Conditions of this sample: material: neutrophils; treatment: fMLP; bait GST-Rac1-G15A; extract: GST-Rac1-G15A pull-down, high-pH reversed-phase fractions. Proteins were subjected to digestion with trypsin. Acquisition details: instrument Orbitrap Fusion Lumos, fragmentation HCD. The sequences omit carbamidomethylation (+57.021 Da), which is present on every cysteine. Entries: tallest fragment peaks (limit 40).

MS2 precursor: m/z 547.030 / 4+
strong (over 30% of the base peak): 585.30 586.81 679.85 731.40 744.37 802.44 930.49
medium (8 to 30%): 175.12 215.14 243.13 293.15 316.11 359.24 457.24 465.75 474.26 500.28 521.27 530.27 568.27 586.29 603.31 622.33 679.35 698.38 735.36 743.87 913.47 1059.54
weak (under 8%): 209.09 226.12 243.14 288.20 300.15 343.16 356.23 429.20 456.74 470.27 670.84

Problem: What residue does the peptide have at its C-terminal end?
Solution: Residue: arginine (R).

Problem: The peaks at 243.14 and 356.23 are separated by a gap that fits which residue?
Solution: The gap amounts to 113.09; the matching residue is leucine or isoleucine (L/I) at residue mass 113.08.

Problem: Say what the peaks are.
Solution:
ion	m/z
y1 +R	175.12
y3 +LA	359.24
y4 +D	474.26
y5 +E	603.31
y6 +K	731.40
y7 +A	802.44
y8 +Q	930.49
y8^2	465.75
y9 +Q[+0.9840]	1059.54
y9^2	530.27
y10^2 +L	586.81
y11^2 +A	622.33
y12^2 +D	679.85
y13^2 +E	744.37
b2 +NK	243.14
b3 +L	356.23
b4 +N	470.27
b5 +D	585.30
b5^2	293.15
b6 +L	698.38
y4-17	457.24
y8-17	913.47
y8-18^2	456.74
y9-18^2	521.27
y12-18^2	670.84
y13-18^2	735.36
b2-17	226.12
b5-17	568.27
LE-28 internal	215.14
LE internal	243.13
DAL internal	300.15
EDA internal	316.11
LND internal	343.16
LEDA internal	429.20

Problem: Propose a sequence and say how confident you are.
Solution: NKLNDLEDALQ[+0.9840]QAKEDLAR
Estimated confidence: almost certain, 98%
Other candidates: none close

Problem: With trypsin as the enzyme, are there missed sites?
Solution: After K2 and K14; 2 in total.

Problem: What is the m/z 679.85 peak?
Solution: The ion y12^2 accounts for m/z 679.85: the last 12 residues (DALQQAKEDLAR), charge 2+.